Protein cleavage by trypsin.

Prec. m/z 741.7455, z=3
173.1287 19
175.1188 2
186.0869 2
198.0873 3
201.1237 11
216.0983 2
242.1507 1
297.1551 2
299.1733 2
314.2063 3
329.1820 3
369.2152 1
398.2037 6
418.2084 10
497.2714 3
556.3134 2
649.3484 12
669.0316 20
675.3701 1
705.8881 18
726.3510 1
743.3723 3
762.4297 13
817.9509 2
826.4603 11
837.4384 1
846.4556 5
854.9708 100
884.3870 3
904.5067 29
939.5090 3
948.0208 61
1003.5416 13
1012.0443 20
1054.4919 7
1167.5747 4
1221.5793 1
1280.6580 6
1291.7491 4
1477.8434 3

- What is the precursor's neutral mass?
  Neutral mass = 3 × (m/z − 1.00728) = 2222.215 Da.

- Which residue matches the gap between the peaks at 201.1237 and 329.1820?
  Between the peaks lies a gap of 128.0583, matching glutamine (Q), for which the residue mass is 128.0586.

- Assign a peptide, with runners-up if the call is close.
  SLQSVGQIIGEVLRPLDNER
Posterior probability: 99%

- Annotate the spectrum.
  175.1188 y1, 418.2084 y3, 743.3723 y6, 556.3134 y9++, 649.3484 y11++, 705.8881 y12++, 762.4297 y13++, 826.4603 y14++, 854.9708 y15++, 904.5067 y16++, 948.0208 y17++, 1012.0443 y18++, 201.1237 b2, 329.1820 b3, 1280.6580 y11-NH3, 817.9509 y14-NH3++, 846.4556 y15-NH3++, 939.5090 y17-NH3++, 1003.5416 y18-NH3++, 398.2037 b4-H2O, 497.2714 b5-H2O, 173.1287 a2, 186.0869 GQ internal, 198.0873 QS-H2O internal, 216.0983 QS internal, 242.1507 LQ internal, 299.1733 GQI internal

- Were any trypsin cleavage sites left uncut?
  There are none.